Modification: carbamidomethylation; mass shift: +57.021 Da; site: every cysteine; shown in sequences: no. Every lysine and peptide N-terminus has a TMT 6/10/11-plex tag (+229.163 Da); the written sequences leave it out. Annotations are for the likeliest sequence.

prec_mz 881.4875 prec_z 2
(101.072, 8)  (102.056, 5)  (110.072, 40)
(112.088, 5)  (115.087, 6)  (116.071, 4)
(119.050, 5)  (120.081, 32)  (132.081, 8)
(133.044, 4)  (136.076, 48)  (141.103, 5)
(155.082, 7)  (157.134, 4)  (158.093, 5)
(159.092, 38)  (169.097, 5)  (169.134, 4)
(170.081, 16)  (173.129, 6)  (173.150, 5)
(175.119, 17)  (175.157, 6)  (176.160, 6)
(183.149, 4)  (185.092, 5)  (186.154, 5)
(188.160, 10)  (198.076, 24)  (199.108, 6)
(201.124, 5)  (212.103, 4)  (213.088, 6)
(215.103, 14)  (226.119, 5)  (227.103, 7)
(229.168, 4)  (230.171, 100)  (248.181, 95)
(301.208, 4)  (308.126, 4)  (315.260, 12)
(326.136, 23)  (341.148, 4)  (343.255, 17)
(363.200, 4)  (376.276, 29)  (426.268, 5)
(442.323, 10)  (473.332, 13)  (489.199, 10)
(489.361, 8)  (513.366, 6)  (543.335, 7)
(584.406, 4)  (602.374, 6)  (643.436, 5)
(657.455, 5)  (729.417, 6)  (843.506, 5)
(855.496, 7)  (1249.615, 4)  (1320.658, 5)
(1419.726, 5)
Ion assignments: [(175.119, "y(1)"), (363.200, "y(3)"), (1249.615, "y(11)"), (1320.658, "y(12)"), (1419.726, "y(13)"), (343.255, "b(1)"), (442.323, "b(2)"), (513.366, "b(3)"), (584.406, "b(4)"), (843.506, "b(7)"), (158.093, "y(1)-NH3"), (315.260, "a(1)"), (101.072, "Q immonium"), (102.056, "E immonium"), (112.088, "R-NH3 immonium"), (159.092, "W immonium"), (230.171, "intact tag")]
Possible identities:
1. LVAAASTWLQETSR	secure
Monoisotopic mass: 1760.9624 Da | Precursor mass error: -1.1 ppm | Matched intensity: 32% | Bond coverage: 7 of 13 | Protein match: Apolipoprotein B (APOB, E1BNR0) | Protein positions: 1227-1240 | Protein's organism: Bos taurus | Observed mass: 1760.960 Da | Residues the ladder does not order: A5-T7, W8-E11, T12-S13

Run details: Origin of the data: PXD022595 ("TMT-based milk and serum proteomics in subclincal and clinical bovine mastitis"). Taxon: Bos taurus. Sample conditions: material: serum. Protein digestion was performed with trypsin. Acquired on Q Exactive.